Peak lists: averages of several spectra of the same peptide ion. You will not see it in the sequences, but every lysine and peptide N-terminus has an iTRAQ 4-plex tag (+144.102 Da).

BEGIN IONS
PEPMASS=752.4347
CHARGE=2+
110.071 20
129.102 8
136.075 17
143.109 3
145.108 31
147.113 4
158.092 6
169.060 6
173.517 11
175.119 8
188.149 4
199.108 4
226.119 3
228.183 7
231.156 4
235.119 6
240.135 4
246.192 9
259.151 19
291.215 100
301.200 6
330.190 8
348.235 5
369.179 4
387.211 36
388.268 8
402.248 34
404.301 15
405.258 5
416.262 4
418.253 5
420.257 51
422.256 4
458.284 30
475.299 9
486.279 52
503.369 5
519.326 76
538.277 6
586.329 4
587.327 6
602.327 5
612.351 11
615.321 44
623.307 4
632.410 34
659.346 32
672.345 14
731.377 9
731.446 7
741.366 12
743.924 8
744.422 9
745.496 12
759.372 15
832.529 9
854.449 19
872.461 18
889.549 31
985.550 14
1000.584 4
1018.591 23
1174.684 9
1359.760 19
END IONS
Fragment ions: y1 291.22, y2 420.26, y3 519.33, y4 632.41, y5 745.50, y6 832.53, y7 889.55, y8 1018.59, y10 1174.68, b1 259.15, b2 330.19, b3 387.21, b4 486.28, b5 615.32, b6 672.35, b7 759.37, b8 872.46, b9 985.55, y2-H2O 402.25, y8-H2O 1000.58, b7-H2O 741.37, b8-H2O 854.45, a1 231.16, a4 458.28, a5 587.33, a7 731.38, precursor-NH3++ 743.92, whole tag 145.11, precursor-NH3++ isotope 744.42
Top candidate: NAGVEGSLIVEK
Reliability: 0.99
Calculated mass: 1502.8548 Da | Share of listed intensity explained: 73% | Bonds covered: 11 of 11 | Order not fixed by the main ion series: none

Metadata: The analysed material came from Plasmodium falciparum. Which fragmentation method? HCD.